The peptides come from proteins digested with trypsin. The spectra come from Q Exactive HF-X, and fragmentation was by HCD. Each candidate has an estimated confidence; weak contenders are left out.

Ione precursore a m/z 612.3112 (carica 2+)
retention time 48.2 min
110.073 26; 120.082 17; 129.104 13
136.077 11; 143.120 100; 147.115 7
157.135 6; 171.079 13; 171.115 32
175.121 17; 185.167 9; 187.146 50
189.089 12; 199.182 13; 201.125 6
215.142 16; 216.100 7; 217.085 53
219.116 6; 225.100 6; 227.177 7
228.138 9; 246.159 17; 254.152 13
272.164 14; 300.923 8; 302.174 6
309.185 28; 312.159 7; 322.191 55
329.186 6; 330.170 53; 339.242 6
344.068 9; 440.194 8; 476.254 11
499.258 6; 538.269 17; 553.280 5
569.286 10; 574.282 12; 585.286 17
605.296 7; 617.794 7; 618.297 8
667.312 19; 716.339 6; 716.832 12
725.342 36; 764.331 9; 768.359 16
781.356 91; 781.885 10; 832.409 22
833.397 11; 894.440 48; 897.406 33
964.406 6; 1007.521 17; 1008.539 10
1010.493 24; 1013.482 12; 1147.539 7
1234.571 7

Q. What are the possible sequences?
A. TDLLNETDFR [0.90]

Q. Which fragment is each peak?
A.
immonium F	120.082
y1	175.121
a2	189.089
b2	217.085
a3	302.174
b3-H2O	312.159
y2	322.191
b3	330.170
y4	538.269
y5	667.312
y6-NH3	764.331
y6	781.356
y7	894.440
y8	1007.521
Further peaks fit a co-eluting peptide: GITINTSHIEYETEAR [z=3] - b2 171.115, y2 246.159, b3 272.164, y4 476.254, y5 605.296, y6 768.359, y7 897.406, y8 1010.493